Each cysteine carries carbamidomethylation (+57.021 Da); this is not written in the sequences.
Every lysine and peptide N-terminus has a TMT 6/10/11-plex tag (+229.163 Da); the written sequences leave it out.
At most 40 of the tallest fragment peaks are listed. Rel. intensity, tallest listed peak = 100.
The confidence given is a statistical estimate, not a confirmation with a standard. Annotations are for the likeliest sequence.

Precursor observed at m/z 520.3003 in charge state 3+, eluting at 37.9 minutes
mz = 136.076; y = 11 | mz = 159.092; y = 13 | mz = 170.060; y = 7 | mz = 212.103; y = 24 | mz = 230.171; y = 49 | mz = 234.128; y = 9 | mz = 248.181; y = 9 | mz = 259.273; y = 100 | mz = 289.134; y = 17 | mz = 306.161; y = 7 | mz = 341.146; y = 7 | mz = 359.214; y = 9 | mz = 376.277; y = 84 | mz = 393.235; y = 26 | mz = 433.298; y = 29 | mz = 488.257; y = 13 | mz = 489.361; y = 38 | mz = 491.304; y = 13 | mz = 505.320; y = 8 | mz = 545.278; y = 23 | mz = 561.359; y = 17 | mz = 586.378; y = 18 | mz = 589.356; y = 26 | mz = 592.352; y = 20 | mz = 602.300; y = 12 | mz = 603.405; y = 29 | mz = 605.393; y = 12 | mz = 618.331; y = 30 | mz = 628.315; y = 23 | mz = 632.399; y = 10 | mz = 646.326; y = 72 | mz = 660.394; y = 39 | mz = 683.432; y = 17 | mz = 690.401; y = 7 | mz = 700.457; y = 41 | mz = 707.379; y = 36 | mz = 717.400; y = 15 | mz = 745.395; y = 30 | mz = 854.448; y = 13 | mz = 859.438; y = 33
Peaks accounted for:
ion	m/z
y1+	376.277
y2+	489.361
y3+	603.405
y4+	700.457
b1+	359.214
b2+	488.257
b3+	545.278
b4+	646.326
b5+	745.395
b6+	859.438
y3-NH3+	586.378
y4-NH3+	683.432
b4-H2O+	628.315
a4+	618.331
a5+	717.400
int(NP)	212.103
tag ion	230.171
Candidate sequences:
* EEGTVNPNLK (0.99)
Modified residues: only the fixed ones
Chemical formula: C62[13C]8H117N15[15N]2O22
Calculated mass: 1557.8768 Da
Precursor mass error: +1.4 ppm
Share of listed intensity explained: 55%
Cleavages seen: 9 of 9
Taxon: Bacillus subtilis
Probable co-eluting peptide: YPVAPNEQGK (3+), giving y2+ 433.298, y3+ 561.359, b3+ 589.356, b4+ 660.394, y4+ 690.401

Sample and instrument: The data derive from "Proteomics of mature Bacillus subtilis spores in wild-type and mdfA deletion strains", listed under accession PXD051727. The sample is from Bacillus subtilis PY79. Recorded for this sample: strain: PY79; material: mature spores; extract: high pH reversed-phase peptide fraction; fraction: 3. Enzyme used for proteolysis: trypsin. Instrument used: Orbitrap Fusion.